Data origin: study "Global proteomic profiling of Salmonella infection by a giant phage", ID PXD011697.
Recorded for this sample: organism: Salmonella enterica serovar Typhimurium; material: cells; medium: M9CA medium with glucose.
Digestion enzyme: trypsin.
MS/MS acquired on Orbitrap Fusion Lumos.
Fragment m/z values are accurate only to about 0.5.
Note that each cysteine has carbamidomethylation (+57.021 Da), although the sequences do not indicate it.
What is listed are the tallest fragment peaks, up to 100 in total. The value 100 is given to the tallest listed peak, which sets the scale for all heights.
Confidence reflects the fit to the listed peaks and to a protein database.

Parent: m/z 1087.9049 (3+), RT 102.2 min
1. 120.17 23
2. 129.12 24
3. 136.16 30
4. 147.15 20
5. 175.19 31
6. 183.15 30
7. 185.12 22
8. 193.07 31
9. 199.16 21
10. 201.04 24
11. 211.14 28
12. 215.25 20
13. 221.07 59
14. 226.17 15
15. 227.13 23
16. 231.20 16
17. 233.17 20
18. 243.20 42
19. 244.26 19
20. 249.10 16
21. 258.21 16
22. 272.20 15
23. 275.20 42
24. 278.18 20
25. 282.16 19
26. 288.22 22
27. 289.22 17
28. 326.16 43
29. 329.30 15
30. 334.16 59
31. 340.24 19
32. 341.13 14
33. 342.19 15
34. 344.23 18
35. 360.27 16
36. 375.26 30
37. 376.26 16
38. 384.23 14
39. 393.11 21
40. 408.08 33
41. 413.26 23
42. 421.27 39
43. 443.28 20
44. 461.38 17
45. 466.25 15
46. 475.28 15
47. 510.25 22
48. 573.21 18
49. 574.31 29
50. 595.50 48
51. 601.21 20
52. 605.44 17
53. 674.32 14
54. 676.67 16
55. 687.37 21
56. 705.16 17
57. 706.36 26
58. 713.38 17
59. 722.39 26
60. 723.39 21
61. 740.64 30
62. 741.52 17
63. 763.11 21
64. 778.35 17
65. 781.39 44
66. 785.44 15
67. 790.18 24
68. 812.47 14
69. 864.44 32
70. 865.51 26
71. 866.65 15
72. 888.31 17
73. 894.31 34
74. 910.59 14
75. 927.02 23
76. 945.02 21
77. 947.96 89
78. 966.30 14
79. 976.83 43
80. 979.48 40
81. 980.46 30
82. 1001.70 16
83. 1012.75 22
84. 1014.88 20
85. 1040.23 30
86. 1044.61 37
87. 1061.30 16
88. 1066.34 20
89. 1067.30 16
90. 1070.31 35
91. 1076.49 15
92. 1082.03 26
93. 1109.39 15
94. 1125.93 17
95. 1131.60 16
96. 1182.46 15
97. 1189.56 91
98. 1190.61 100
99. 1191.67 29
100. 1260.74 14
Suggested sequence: GYLSPYFINKPETGAVELESPFILLADKK and a sodium ion in place of a proton (+21.982 Da), position not fixed by the fragments - 0.90
Precursor neutral mass: 3260.693 Da
Assigned peaks: 147.15 -> y1, 275.20 -> y2, 461.38 -> y4, 231.20 -> y4++, 574.31 -> y5, 344.23 -> y6++, 1044.61 -> y9, 1131.60 -> y10, 1260.74 -> y11, 927.02 -> y17++, 1040.23 -> y19++, 947.96 -> y25+++, 976.83 -> y26+++, 221.07 -> b2, 334.16 -> b3, 421.27 -> b4, 945.02 -> b17++, 1001.70 -> b18++, 129.12 -> y1-H2O, 258.21 -> y2-NH3, 443.28 -> y4-H2O, 193.07 -> a2, 687.37 -> y6 or y12++, 1082.03 -> p-H2O+++, 120.17 -> imm F, 136.16 -> imm Y